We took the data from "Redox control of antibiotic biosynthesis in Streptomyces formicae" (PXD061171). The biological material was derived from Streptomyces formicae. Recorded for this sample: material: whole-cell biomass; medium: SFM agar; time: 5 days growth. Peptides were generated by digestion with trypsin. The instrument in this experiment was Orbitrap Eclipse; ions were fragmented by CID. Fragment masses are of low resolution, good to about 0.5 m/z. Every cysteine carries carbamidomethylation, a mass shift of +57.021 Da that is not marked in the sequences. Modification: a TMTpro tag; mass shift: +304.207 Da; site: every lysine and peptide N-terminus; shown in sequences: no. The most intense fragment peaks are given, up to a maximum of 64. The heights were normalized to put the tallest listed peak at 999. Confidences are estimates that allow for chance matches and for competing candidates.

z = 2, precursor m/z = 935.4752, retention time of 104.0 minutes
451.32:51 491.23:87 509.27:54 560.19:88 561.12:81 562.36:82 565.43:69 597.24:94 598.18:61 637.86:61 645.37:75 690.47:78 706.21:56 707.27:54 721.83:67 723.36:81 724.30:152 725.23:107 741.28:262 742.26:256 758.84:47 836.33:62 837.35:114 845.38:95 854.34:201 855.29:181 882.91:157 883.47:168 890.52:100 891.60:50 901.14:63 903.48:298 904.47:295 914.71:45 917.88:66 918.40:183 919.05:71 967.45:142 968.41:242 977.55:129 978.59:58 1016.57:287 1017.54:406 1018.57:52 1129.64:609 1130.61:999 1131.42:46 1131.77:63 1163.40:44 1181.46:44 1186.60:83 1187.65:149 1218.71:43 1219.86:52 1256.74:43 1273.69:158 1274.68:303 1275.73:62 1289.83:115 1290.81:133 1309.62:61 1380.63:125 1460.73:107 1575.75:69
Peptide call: WAGANVLLGSWDNY (confident, 99%)
Modified residues: only the fixed ones
Molecular formula: C81[13C]7H125N19[15N]2O24
Calculated mass: 1868.9382 Da
Backbone bonds with an ion: 8 of 13
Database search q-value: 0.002
Source protein: Cellulosomal protein (KY5_6410c, A0A291QIP1)
Position in protein: 363-376
Neutral mass: 1868.936 Da
Peptide ends: one end was not made by the enzyme
Stretches of unproven order: G3-A4, N5-V6, W11-Y14
Peak annotations: {"597.24": "y4", "741.28": "y6", "854.34": "y7", "967.45": "y8", "491.23": "b1", "562.36": "b2", "690.47": "b4", "903.48": "b6", "1016.57": "b7", "1129.64": "b8", "1186.60": "b9", "1273.69": "b10", "724.30": "y6-17", "836.33": "y7-18", "837.35": "y7-17", "1256.74": "b10-17"}